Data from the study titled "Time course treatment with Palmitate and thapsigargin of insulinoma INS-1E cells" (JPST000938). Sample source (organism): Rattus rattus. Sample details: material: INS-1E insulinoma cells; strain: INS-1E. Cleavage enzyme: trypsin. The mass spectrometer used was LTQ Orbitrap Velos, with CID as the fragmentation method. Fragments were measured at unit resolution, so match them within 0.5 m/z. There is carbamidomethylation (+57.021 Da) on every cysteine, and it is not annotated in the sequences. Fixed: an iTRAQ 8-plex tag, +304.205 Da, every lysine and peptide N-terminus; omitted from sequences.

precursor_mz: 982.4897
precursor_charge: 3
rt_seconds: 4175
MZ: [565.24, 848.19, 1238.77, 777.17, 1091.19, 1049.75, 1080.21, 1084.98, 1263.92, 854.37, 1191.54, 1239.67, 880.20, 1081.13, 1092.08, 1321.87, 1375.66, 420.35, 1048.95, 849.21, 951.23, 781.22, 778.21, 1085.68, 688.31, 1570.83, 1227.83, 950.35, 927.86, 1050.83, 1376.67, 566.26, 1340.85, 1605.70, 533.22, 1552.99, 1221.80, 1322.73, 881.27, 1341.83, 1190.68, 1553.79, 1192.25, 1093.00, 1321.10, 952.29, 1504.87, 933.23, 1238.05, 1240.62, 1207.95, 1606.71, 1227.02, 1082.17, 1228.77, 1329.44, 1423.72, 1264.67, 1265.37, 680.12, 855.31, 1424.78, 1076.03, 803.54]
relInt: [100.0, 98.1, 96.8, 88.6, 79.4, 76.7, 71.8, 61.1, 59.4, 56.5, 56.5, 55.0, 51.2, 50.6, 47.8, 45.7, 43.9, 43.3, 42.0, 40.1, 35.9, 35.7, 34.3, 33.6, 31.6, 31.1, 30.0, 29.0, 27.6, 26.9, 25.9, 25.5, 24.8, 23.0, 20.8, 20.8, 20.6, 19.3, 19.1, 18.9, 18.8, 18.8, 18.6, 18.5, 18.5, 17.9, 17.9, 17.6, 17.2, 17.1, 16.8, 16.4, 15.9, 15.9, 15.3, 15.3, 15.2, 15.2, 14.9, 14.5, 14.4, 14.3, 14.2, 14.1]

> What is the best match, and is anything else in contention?
DITFVAEFLTEHFNEAPDLYNR
Match confidence: 99%

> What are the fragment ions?
533.22 → b2
565.24 → y4
566.26 → y4+i
680.12 → y5
688.31 → y11²⁺
777.17 → y6
778.21 → y6+i
781.22 → b4
803.54 → y13²⁺
848.19 → y7
849.21 → y7+i
854.37 → b12²⁺
880.20 → b5
881.27 → b5+i
927.86 → b13²⁺
933.23 → y15²⁺ or b6-H2O
951.23 → b6
952.29 → b6+i
1049.75 → b15²⁺
1076.03 → b16-H2O²⁺
1080.21 → b7
1081.13 → b7+i
1084.98 → b16²⁺
1091.19 → y9
1092.08 → y9+i
1191.54 → b18²⁺
1263.92 → y21²⁺
1329.44 → b20²⁺
1375.66 → y11
1376.67 → y11+i
1423.72 → b10-H2O
1424.78 → b10-H2O+i
1605.70 → y13
1606.71 → y13+i

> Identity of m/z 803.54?
mz=803.54; ion=y13²⁺; description=the last 13 residues (TEHFNEAPDLYNR), charge 2+